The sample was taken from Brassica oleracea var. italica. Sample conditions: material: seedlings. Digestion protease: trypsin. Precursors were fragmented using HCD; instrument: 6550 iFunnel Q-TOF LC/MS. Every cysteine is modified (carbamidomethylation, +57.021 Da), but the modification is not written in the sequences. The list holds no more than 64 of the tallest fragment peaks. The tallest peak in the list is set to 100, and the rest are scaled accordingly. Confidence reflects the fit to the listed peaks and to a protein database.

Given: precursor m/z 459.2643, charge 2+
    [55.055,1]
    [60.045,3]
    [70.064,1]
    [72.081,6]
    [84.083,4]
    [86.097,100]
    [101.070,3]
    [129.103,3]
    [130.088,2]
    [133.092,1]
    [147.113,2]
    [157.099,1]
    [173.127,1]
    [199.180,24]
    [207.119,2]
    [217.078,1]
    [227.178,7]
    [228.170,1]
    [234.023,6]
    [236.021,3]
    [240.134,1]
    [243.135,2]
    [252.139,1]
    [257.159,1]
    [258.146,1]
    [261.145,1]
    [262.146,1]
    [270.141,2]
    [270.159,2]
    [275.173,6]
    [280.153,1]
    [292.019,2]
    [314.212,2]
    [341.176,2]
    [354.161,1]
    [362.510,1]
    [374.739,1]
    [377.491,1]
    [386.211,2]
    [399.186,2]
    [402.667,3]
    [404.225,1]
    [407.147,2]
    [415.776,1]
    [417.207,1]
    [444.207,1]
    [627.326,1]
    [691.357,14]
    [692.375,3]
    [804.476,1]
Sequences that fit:
#1 IISSIEQK (fair, 80%)
#2 something else (speculative, 20%)
Observed mass: 916.514 Da
Peak annotations:
imm. S	60.045
imm. K-NH3	84.083
imm. L/I	86.097
y1-H2O	129.103
y1-NH3	130.088
y1	147.113
a2	199.180
b2	227.178
internal IE	243.135
y2-NH3	258.146
y2	275.173
b3	314.212
y3-H2O	386.211
y6	691.357